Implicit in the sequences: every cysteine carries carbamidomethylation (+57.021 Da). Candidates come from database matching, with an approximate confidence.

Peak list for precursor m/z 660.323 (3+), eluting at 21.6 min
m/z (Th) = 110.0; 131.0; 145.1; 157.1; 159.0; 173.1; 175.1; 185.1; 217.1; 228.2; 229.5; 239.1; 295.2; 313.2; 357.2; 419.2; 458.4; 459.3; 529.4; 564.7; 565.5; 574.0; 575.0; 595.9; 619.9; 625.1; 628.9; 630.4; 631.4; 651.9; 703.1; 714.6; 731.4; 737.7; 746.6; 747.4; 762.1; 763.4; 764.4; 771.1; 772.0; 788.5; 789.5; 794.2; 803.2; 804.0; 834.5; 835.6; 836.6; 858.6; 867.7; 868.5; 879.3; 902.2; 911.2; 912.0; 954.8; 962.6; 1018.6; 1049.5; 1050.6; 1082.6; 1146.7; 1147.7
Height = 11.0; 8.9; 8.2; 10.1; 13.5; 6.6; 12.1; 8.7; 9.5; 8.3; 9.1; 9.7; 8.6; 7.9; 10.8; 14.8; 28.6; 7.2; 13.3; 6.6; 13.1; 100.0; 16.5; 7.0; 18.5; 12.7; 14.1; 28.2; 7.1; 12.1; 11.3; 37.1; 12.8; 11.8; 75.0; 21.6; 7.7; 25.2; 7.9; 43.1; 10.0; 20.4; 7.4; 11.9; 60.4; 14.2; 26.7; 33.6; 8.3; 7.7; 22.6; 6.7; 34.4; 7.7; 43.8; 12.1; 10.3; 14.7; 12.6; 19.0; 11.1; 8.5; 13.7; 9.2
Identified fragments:
m/z 175.1: y1 +R
m/z 529.4: y5
m/z 630.4: y6 +T
m/z 788.5: y8 +GT
m/z 703.1: y13^2
m/z 746.6: y14^2 +S
m/z 803.2: y15^2 +L
m/z 867.7: y16^2 +E
m/z 911.2: y17^2 +S
m/z 954.8: y18^2 +S
m/z 159.0: b2 +AS
m/z 157.1: y1-18
m/z 858.6: y16-18^2
m/z 902.2: y17-18^2
m/z 228.2: b3-18
m/z 131.0: a2
m/z 458.4: y4 or b9^2
m/z 625.1: y12^2 or b12^2
m/z 731.4: y7 or b7
m/z 631.4: y6 13C
m/z 789.5: y8 13C
Call: ASSELSRPSEM(ox)GTTAPVSR (99%)
Mods: oxidation on M11; Elemental formula: C79H135N25O32S; Backbone bonds with an ion: 10 of 18; Taxon: Toxoplasma gondii

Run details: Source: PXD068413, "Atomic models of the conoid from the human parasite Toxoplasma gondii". This one is from Toxoplasma gondii. The peptides result from digestion with trypsin. These spectra were measured on Orbitrap Eclipse. Fragment m/z values are accurate only to about 0.5.